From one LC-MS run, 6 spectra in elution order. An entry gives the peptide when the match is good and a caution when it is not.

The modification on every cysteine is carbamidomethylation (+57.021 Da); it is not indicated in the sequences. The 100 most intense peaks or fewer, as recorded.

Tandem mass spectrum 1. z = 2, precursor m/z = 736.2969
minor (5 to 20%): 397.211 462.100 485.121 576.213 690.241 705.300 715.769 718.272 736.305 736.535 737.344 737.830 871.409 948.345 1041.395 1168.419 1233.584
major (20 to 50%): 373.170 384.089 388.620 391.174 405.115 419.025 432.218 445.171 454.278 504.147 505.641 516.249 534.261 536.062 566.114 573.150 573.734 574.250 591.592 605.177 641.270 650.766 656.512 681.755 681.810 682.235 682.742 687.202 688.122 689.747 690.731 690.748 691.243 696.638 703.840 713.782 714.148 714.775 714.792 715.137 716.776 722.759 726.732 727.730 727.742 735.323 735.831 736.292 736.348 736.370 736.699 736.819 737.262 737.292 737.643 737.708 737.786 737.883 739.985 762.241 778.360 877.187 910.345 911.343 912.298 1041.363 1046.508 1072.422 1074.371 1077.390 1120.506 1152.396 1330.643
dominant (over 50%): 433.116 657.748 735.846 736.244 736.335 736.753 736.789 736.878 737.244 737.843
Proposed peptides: none found

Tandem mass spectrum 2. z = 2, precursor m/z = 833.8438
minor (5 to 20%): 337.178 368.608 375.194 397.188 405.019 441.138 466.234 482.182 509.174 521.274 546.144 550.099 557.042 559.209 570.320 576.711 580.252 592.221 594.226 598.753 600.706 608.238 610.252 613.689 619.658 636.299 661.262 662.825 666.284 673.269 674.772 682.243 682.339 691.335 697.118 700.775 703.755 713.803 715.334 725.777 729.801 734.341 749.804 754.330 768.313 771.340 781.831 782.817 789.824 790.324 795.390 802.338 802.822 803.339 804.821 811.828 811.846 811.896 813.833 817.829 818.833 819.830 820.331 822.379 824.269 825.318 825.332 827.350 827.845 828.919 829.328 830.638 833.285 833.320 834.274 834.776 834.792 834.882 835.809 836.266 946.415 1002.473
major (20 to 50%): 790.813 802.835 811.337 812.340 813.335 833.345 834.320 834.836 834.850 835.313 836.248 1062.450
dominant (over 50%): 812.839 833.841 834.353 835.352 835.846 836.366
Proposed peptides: none found

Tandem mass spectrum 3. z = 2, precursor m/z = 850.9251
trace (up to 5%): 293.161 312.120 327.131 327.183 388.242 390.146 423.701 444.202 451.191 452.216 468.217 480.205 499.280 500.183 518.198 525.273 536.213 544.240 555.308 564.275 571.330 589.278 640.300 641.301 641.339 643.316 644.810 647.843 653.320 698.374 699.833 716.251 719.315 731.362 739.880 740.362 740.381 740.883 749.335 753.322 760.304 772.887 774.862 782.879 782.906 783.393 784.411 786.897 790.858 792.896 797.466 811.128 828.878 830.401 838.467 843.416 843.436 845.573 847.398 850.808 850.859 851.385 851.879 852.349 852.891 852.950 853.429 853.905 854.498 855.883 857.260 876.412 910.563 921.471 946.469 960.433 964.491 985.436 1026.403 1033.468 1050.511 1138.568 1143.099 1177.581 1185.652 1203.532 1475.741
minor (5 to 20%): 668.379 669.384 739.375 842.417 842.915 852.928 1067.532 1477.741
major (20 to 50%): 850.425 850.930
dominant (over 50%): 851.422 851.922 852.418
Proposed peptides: unknown

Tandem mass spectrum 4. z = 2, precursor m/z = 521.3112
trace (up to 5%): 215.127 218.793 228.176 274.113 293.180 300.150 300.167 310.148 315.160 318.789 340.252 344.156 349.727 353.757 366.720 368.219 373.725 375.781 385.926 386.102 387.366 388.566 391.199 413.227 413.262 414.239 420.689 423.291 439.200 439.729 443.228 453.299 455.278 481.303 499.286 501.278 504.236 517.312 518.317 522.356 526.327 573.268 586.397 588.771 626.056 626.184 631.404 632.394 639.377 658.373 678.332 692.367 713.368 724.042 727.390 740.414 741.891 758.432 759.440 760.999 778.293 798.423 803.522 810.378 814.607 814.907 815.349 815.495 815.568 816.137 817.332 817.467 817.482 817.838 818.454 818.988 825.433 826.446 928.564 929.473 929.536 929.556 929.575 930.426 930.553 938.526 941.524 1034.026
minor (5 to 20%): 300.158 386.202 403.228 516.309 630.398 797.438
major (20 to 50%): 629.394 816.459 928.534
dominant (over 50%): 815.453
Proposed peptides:
- LLGELLLDR | 90%
Fragment ions:
  403.228 y3
  516.309 y4
  629.394 y5
  758.432 y6
  815.453 y7
  928.534 y8
  526.327 b5
  386.202 y3-NH3
  499.286 y4-NH3
  740.414 y6-H2O
  797.438 y7-H2O
  798.423 y7-NH3
  300.150 internal-LGE
  517.312 y4 13C
  630.398 y5 13C
  631.404 y5 13C2
  929.536 y8 13C

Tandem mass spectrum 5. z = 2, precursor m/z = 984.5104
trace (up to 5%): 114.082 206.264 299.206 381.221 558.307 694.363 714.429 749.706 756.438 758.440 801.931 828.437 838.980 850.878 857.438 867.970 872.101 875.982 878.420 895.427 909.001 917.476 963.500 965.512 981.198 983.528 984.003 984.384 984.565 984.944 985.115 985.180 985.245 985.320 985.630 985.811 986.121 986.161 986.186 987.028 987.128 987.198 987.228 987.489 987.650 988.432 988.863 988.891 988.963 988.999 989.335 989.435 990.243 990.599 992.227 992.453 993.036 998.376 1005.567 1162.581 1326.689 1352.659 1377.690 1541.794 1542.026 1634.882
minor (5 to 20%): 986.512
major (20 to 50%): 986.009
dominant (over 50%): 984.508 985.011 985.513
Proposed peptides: no peptide assigned

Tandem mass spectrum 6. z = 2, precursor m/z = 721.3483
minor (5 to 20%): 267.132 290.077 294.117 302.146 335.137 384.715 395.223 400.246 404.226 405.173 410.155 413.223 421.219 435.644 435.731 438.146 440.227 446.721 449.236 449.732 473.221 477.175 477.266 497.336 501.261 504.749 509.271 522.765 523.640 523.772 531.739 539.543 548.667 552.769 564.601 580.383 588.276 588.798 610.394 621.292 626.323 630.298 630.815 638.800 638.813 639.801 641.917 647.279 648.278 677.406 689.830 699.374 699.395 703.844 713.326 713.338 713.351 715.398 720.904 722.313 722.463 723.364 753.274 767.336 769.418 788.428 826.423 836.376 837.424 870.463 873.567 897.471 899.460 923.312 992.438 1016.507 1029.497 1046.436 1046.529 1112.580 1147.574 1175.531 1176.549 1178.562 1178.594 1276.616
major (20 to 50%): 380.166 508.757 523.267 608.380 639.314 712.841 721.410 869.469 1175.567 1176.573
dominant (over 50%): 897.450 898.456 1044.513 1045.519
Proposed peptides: no confident match

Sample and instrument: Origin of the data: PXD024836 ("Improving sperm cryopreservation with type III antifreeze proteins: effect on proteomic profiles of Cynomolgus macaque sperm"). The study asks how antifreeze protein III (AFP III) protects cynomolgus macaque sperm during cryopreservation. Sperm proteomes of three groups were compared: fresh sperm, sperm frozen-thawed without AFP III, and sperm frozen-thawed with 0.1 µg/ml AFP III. Recorded for this sample: organism: Macaca fascicularis; material: sperm. Proteins were subjected to digestion with trypsin. Spectra from timsTOF Pro.